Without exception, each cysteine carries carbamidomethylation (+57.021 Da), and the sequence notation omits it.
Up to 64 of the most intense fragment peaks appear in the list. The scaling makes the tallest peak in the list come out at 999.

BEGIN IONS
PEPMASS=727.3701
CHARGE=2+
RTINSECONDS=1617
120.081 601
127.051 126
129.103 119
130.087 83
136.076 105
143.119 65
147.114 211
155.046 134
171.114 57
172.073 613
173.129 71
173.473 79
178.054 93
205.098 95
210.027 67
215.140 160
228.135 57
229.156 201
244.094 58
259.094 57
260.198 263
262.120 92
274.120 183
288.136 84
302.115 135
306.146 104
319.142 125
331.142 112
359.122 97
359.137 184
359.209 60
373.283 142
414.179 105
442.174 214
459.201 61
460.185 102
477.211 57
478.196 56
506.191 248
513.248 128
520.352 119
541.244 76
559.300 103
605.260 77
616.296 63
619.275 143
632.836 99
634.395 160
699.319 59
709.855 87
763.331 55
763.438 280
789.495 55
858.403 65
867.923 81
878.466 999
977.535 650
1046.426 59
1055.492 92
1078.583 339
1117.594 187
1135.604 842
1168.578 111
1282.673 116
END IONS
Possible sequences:
#1 GNFGTVDENFIIK (confidence 99%)
Chemical formula: C66H100N16O21; Mass error: +0.5 ppm; Explained intensity: 71%; Backbone bonds with an ion: 11 of 12; Source protein: 2,3-bisphosphoglycerate-independent phosphoglycerate mutase 1 (apgM1, Q1Q1J1); Protein positions: 98-110; Organism: Kuenenia stuttgartiensis; Stretches of unproven order: G1-N2
Interpreted peaks: 120.081 imm(F), 129.103 y1-18, 130.087 y1-17, 147.114 y1, 155.046 b2-17, 172.073 b2, 205.098 internal-FG, 244.094 internal-EN, 260.198 y2, 262.120 internal-NF, 288.136 internal-FGT-18, 302.115 b3-17, 306.146 internal-FGT, 319.142 b3, 359.122 internal-DEN, 359.137 b4-17, 373.283 y3, 459.201 b5-18, 460.185 b5-17, 477.211 b5, 506.191 internal-DENF, 520.352 y4, 559.300 y10-18^2, 632.836 y11-18^2, 634.395 y5, 763.438 y6, 878.466 y7, 977.535 y8, 1078.583 y9, 1117.594 y10-18, 1135.604 y10, 1282.673 y11

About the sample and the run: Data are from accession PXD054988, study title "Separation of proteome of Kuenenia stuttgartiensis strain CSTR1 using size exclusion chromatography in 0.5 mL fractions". Sample origin: Candidatus Kuenenia stuttgartensis. Sample conditions: run type: fraction series; strain: CSTR1; material: cell extract; extract: size exclusion fraction F4 (0.5 mL); fraction: F4. Peptides were produced with trypsin as the protease. Fragmentation was carried out by HCD, with Orbitrap Fusion as the instrument.